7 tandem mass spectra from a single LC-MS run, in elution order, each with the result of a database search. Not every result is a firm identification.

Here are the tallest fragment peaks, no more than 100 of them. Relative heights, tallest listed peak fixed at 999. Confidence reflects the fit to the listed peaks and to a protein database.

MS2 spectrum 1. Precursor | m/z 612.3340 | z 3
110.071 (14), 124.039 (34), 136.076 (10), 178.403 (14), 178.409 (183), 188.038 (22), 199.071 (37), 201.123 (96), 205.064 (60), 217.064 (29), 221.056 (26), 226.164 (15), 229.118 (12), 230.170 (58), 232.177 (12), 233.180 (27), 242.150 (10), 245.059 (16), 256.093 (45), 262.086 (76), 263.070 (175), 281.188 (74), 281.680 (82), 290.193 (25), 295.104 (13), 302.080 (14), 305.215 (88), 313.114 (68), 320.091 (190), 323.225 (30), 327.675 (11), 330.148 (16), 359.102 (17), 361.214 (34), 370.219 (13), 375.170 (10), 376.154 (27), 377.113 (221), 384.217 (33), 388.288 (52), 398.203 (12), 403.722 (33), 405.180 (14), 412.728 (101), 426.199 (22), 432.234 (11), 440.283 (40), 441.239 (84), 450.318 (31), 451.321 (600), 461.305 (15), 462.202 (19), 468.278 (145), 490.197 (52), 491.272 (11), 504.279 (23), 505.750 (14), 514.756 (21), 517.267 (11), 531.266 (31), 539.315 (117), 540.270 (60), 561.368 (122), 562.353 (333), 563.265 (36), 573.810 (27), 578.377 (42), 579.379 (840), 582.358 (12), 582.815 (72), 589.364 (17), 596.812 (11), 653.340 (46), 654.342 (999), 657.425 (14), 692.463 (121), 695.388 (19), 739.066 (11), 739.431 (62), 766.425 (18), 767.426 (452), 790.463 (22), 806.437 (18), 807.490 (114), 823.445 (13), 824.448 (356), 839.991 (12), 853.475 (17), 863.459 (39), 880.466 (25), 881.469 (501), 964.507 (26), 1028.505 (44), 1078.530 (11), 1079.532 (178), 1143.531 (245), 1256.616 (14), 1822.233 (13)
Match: (tmtpro)-YADIGGM(ox)DIQK(tmtpro), probability 99%
Elemental formula: C68[13C]14H133N15[15N]4O25S | Bond coverage: 10 of 10 | Protein match: 26S proteasome regulatory subunit 6B (PSMC4, P43686) | Residues: 164-174 | Taxon: Homo sapiens | Termini: one end was not made by the enzyme
Peak annotations: 451.321 [y1] | 226.164 [y1^2] | 579.379 [y2] | 290.193 [y2^2] | 692.463 [y3] | 807.490 [y4] | 468.278 [b1] | 539.315 [b2] | 654.342 [b3] | 767.426 [b4] | 824.448 [b5] | 881.469 [b6] | 1028.505 [b7] | 1143.531 [b8] | 1256.616 [b9] | 561.368 [y2-18] | 562.353 [y2-17] | 281.680 [y2-17^2] | 790.463 [y4-17] | 582.815 [y8-17^2] | 806.437 [b5-18] | 863.459 [b6-18] | 964.507 [b7-64] | 1079.532 [b8-64] | 440.283 [a1] | 739.431 [a4] | 853.475 [a6] | 201.123 [internal-DI-28] | 205.064 [internal-GM(ox)] | 229.118 [internal-DI] | 242.150 [internal-IQ] | 262.086 [internal-GGM(ox)] | 263.070 [internal-M(ox)D] | 320.091 [internal-GM(ox)D] | 375.170 [internal-IGGM(ox)] | 376.154 [internal-M(ox)DI] | 377.113 [internal-GGM(ox)D] | 136.076 [Imm-Y] | 305.215 [cleaved tag]

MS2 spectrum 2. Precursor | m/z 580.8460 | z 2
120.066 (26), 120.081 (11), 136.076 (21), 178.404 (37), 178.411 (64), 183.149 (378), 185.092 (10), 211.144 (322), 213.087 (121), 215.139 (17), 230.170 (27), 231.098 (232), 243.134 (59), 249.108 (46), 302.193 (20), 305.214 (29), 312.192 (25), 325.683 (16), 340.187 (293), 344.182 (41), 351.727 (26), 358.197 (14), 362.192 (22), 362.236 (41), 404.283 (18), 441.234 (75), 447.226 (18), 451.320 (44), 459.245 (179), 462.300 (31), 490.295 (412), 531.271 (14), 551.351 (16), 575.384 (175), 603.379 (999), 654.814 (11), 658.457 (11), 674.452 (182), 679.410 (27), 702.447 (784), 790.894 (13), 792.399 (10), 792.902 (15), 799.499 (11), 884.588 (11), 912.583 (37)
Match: (tmtpro)-GQLVPLET, probability 99%
Elemental formula: C46[13C]7H90N10[15N]2O16 | Bond coverage: 7 of 7 | Protein match: Adenylate kinase isoenzyme 1 (AK1, P00568) | Residues: 64-71 | Taxon: Homo sapiens | Termini: one end was not made by the enzyme
Peak annotations: 120.066 [y1] | 249.108 [y2] | 362.192 [y3] | 459.245 [y4] | 362.236 [b1] | 490.295 [b2] | 603.379 [b3] | 702.447 [b4] | 799.499 [b5] | 912.583 [b6] | 231.098 [y2-18] | 344.182 [y3-18] | 441.234 [y4-18] | 462.300 [a2] | 575.384 [a3] | 674.452 [a4] | 884.588 [a6] | 183.149 [internal-PL-28] | 211.144 [internal-PL] | 215.139 [internal-LE-28] | 243.134 [internal-LE] | 340.187 [internal-PLE] | 305.214 [cleaved tag]

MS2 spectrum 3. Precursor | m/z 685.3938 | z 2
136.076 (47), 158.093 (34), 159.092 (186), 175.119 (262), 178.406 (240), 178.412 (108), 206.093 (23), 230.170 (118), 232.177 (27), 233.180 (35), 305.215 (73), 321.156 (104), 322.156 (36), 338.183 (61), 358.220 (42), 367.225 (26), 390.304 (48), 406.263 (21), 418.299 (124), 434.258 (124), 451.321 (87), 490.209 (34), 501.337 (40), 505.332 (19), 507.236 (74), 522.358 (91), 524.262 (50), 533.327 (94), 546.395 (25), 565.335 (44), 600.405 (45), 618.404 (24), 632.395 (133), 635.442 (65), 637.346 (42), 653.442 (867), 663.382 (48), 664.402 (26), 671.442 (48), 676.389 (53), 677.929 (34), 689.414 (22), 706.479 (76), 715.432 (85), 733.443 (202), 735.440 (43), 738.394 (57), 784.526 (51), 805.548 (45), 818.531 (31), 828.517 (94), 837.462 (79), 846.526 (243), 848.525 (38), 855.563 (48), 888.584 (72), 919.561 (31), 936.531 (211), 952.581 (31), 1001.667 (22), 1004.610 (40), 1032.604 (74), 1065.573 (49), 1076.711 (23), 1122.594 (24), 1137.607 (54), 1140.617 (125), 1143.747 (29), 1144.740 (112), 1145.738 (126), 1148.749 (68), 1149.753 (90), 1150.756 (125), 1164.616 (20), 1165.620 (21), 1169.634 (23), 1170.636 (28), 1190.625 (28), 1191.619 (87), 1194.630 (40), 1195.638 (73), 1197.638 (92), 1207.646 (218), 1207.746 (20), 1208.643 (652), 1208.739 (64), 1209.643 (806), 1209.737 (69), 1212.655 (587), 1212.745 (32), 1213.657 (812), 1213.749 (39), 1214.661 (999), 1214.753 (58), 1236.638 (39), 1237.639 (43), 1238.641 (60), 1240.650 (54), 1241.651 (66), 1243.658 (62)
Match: (tmtpro)-EVVTLWYR, probability 99%
Elemental formula: C59[13C]7H101N13[15N]2O16 | Bond coverage: 7 of 7 | Termini: one end was not made by the enzyme
Peak annotations: 175.119 [y1] | 338.183 [y2] | 524.262 [y3] | 637.346 [y4] | 738.394 [y5] | 837.462 [y6] | 936.531 [y7] | 434.258 [b1] | 533.327 [b2] | 632.395 [b3] | 733.443 [b4] | 846.526 [b5] | 1032.604 [b6] | 158.093 [y1-17] | 321.156 [y2-17] | 507.236 [y3-17] | 715.432 [b4-18] | 828.517 [b5-18] | 406.263 [a1] | 505.332 [a2] | 818.531 [a5] | 1004.610 [a6] | 676.389 [p-18^2] | 136.076 [Imm-Y] | 159.092 [Imm-W] | 305.215 [cleaved tag]

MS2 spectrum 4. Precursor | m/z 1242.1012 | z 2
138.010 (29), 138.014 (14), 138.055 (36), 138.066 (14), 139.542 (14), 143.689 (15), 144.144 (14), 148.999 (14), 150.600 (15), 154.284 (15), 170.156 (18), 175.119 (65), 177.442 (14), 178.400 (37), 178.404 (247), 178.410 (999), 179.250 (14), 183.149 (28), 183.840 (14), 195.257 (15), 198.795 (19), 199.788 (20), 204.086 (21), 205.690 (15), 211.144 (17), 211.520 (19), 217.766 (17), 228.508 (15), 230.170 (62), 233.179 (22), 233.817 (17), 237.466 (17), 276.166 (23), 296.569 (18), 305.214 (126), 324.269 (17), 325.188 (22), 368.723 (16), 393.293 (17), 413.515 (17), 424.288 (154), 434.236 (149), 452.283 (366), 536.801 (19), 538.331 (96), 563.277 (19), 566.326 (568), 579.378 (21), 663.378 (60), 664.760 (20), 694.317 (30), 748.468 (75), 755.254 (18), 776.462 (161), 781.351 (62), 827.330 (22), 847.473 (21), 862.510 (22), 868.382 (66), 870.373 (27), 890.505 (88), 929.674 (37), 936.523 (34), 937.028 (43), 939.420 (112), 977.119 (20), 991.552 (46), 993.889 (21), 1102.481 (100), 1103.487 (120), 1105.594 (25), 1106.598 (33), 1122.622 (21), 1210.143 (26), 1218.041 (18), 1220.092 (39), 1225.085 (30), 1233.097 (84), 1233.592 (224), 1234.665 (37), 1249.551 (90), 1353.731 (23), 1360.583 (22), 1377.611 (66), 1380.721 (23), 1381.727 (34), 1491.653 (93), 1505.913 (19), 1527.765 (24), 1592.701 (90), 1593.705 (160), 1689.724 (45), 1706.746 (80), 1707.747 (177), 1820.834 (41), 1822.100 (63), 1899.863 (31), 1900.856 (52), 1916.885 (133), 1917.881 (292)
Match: (tmtpro)-FNPLNTNQFYASSMEGTTR isolated at M+1, probability 99%
Elemental formula: C102[13C]7H165N27[15N]2O35S | Bond coverage: 17 of 18 | Protein match: DNA damage-binding protein 2 (DDB2, Q92466) | Residues: 164-182 | Taxon: Homo sapiens
Peak annotations: 175.119 [y1] | 276.166 [y2] | 434.236 [y4] | 563.277 [y5] | 694.317 [y6] | 781.351 [y7] | 868.382 [y8] | 939.420 [y9] | 1102.481 [y10] | 1249.551 [y11] | 1377.611 [y12] | 1491.653 [y13] | 1592.701 [y14] | 1706.746 [y15] | 1916.885 [y17] | 452.283 [b1] | 566.326 [b2] | 663.378 [b3] | 776.462 [b4] | 890.505 [b5] | 991.552 [b6] | 1105.594 [b7] | 1380.721 [b9] | 1360.583 [y12-17] | 1689.724 [y15-17] | 1899.863 [y17-17] | 424.288 [a1] | 538.331 [a2] | 748.468 [a4] | 862.510 [a5] | 1233.097 [p-17^2] | 183.149 [internal-PL-28] | 211.144 [internal-PL] | 325.188 [internal-NPL] | 305.214 [cleaved tag] | 1103.487 [y10 iso1] | 1106.598 [b7 iso1] | 1233.592 [p-17^2 iso1] | 1381.727 [b9 iso1] | 1593.705 [y14 iso1] | 1707.747 [y15 iso1] | 1900.856 [y17-17 iso1] | 1917.881 [y17 iso1]

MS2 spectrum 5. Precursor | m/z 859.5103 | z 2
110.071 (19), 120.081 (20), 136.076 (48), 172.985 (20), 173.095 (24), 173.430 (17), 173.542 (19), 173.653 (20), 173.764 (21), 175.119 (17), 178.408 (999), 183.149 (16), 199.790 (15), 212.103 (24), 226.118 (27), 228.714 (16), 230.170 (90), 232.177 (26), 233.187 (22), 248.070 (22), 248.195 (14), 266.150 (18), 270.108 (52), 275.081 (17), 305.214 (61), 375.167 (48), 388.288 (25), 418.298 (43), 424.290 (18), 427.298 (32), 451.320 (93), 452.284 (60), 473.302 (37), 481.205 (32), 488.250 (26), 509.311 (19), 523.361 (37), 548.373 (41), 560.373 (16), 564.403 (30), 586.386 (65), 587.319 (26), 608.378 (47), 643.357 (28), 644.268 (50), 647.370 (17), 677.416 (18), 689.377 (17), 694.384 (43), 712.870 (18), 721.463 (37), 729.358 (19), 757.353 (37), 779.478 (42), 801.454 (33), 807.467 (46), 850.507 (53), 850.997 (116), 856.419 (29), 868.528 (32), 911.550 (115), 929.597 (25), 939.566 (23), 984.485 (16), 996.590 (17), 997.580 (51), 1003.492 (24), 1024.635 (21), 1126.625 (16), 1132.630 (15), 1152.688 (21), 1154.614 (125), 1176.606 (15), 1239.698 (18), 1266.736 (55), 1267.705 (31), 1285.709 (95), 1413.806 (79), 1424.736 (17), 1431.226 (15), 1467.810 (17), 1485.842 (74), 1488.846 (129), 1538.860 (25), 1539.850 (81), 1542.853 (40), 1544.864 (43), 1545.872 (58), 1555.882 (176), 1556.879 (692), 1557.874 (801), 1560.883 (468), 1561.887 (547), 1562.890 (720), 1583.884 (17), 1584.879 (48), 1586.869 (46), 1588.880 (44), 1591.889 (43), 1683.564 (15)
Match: (tmtpro)-FNQLPVELK(tmtpro) with a sodium ion in place of a proton (+21.982 Da) (unlocalised), probability 40%
Peak annotations: 451.320 [y1] | 564.403 [y2] | 911.550 [y5] | 1024.635 [y6] | 1152.688 [y7] | 1266.736 [y8] | 452.284 [b1] | 694.384 [b3] | 807.467 [b4] | 1154.614 [b7] | 1267.705 [b8] | 424.290 [a1] | 779.478 [a4] | 1126.625 [a7] | 1239.698 [a8] | 850.507 [p-18^2] | 850.997 [p-17^2] | 120.081 [Imm-F] | 305.214 [cleaved tag]

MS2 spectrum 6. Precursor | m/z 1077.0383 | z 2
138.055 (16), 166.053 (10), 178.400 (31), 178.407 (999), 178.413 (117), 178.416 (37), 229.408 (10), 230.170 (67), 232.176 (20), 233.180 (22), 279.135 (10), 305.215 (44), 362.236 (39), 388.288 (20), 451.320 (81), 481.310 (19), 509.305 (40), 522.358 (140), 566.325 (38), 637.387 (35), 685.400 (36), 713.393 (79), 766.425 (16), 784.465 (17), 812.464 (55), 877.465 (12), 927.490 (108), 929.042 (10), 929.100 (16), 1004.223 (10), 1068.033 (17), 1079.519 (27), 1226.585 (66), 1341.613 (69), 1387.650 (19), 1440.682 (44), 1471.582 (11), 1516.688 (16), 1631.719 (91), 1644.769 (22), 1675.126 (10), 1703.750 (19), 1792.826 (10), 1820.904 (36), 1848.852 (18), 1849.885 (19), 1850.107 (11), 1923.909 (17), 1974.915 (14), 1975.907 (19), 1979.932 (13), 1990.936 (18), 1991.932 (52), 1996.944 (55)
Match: (tmtpro)-GFGFVDFN(-nh3)SEEDAK(tmtpro), probability 70%
Peak annotations: 451.320 [y1] | 522.358 [y2] | 637.387 [y3] | 766.425 [y4] | 1079.519 [y7] | 1226.585 [y8] | 1341.613 [y9] | 1440.682 [y10] | 1644.769 [y12] | 362.236 [b1] | 509.305 [b2] | 566.325 [b3] | 713.393 [b4] | 812.464 [b5] | 927.490 [b6] | 1387.650 [b10] | 1516.688 [b11] | 1631.719 [b12] | 877.465 [y5-18] | 481.310 [a2] | 685.400 [a4] | 784.465 [a5] | 1068.033 [p-18^2] | 305.215 [cleaved tag]

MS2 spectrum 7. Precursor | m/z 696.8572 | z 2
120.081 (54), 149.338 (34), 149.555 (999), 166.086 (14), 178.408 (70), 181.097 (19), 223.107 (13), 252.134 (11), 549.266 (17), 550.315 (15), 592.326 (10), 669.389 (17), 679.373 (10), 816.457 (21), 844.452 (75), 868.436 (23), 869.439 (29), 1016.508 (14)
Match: (tmtpro)-GTSFFPTAGGF, probability 75%
Peak annotations: 166.086 [y1] | 223.107 [y2] | 549.266 [y6] | 550.315 [b3] | 844.452 [b5] | 679.373 [b4-18] | 816.457 [a5] | 120.081 [Imm-F]

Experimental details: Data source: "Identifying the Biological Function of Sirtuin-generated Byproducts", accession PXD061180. The sample was sourced from Homo sapiens. Experimental condition: strain: HCT116; material: cell lysate; extract: soluble fraction after 48-58 °C heat gradient; multiplexed treatments: water control, O-acetyl-ADP-ribose, ADP-ribose, nicotinamide, NAD, AMP (1 mM each). Proteins were digested with trypsin. Fragment spectra were generated by HCD and measured on Orbitrap Fusion Lumos.